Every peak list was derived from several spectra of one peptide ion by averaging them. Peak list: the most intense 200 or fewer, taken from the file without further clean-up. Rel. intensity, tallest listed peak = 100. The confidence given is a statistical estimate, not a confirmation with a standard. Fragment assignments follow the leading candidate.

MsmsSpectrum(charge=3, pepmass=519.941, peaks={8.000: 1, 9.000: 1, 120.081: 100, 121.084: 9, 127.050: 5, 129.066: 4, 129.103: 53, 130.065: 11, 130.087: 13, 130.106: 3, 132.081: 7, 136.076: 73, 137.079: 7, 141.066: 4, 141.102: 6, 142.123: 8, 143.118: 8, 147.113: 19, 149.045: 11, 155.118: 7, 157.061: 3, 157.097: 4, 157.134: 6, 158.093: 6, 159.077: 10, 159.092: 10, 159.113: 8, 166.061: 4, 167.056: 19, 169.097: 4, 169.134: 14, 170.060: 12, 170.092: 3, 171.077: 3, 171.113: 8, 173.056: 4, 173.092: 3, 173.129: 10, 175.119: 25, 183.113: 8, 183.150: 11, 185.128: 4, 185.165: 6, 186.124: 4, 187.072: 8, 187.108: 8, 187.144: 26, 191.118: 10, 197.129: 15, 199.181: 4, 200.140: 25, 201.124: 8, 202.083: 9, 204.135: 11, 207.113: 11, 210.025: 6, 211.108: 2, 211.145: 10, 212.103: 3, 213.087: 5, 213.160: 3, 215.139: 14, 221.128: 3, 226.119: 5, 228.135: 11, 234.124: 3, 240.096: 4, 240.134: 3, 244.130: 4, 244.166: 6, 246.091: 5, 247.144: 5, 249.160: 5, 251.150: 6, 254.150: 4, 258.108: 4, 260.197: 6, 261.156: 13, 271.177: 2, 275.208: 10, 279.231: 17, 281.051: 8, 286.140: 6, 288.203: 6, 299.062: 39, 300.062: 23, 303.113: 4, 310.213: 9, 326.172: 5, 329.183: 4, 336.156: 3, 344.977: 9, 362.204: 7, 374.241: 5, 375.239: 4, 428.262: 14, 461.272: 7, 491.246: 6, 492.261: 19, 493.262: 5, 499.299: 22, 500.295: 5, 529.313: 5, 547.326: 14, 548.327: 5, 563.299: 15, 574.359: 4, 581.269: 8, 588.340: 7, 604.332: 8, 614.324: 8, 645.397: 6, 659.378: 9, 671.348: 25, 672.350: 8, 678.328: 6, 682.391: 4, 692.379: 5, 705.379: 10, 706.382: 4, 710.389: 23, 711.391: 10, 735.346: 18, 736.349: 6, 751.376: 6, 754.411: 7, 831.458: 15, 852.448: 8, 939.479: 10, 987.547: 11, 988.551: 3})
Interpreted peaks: {"175.119": "y1 +R", "288.203": "y2 +L", "492.261": "y4 +GM[Oxidation]", "563.299": "y5 +A", "678.328": "y6 +D", "735.346": "y7 +G", "375.239": "b3 +KFV", "547.326": "b5 +TA", "710.389": "b6 +Y", "158.093": "y1-NH3", "271.177": "y2-NH3", "428.262": "y4-CH4SO", "499.299": "y5-CH4SO", "614.324": "y6-CH4SO", "671.348": "y7-CH4SO", "529.313": "b5-H2O", "682.391": "a6", "286.140": "int LGD", "336.156": "int TAY", "120.081": "imm F", "136.076": "imm Y", "121.084": "imm F 13C", "137.079": "imm Y 13C", "493.262": "y4 13C", "500.295": "y5-CH4SO 13C", "548.327": "b5 13C", "672.350": "y7-CH4SO 13C", "711.391": "b6 13C", "736.349": "y7 13C"}
Matches:
1) KFVTAYLGDAGM[Oxidation]LR: 99%
Chemical formula: C70H112N18O20S | Protein's organism: Escherichia coli

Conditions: This sample is of Escherichia coli origin. Fragmentation mode: HCD.